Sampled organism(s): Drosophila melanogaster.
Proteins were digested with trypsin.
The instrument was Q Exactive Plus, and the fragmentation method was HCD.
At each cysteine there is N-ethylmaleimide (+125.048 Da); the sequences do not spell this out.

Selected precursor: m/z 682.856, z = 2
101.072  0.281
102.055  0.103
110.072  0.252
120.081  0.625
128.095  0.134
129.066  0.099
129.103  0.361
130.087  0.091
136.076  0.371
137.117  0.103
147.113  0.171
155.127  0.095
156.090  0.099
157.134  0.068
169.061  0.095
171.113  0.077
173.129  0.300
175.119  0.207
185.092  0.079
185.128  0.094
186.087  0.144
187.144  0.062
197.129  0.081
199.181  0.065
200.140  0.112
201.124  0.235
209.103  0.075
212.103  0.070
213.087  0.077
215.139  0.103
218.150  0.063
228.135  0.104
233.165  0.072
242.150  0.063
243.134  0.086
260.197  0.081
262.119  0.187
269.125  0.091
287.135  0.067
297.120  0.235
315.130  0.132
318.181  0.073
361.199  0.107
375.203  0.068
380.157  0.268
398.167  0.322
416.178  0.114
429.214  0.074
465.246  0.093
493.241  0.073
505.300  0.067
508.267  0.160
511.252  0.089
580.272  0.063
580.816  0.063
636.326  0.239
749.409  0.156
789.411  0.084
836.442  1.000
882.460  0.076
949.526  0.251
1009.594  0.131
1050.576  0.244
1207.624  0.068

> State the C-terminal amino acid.
That is arginine (R).

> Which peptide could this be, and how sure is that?
1. EGQTISIQFWR (confidence 99%)

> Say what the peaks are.
m/z 175.12: y1+
m/z 361.20: y2+
m/z 508.27: y3+
m/z 636.33: y4+
m/z 749.41: y5+
m/z 836.44: y6+
m/z 949.53: y7+
m/z 1050.58: y8+
m/z 315.13: b3+
m/z 416.18: b4+
m/z 580.82: y9-H2O++
m/z 169.06: b2-H2O+
m/z 297.12: b3-H2O+
m/z 398.17: b4-H2O+
m/z 511.25: b5-H2O+
m/z 102.06: a1+
m/z 287.14: a3+
m/z 173.13: int IS-CO
m/z 186.09: int GQ
m/z 187.14: int TI-CO
m/z 197.13: int TI-H2O
m/z 201.12: int IS
m/z 215.14: int TI
m/z 242.15: int IQ
m/z 101.07: imm Q
m/z 120.08: imm F

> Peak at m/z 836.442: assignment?
Identity of m/z 836.442: y6+ - the last 6 residues (SIQFWR), charge 1+.

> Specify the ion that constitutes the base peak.
Identity of m/z 836.442: y6+ - the last 6 residues (SIQFWR), charge 1+.

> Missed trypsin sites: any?
None present.